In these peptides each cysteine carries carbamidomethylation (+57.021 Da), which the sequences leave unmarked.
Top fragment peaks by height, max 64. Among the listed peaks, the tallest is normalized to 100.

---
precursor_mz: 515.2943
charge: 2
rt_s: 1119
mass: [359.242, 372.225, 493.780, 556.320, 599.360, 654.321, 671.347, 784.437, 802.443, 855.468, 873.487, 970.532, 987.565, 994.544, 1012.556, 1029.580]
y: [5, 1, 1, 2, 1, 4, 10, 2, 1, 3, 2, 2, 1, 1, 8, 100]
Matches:
  RATINDIAR - very strong, 99%
PTMs: none; Elemental formula: C42H76N16O14; Mass error: +1.3 ppm; Bond coverage: 6 of 8; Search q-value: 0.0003; Precursor neutral mass: 1028.574 Da; Order not fixed by the main ion series: T3-N5
Labelled peaks: 359.242 y3 | 802.443 y7 | 873.487 y8 | 556.320 b5 | 671.347 b6 | 784.437 b7 | 855.468 b8 | 654.321 b6-NH3 | 1029.580 precursor

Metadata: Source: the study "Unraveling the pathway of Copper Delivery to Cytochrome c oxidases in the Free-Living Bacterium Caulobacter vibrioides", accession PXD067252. In terms of species, the sample is from Caulobacter vibrioides NA1000. Conditions of this sample: strain: NA1000; material: whole cells. Enzyme used for proteolysis: trypsin. Mass spectrometer used: timsTOF Pro.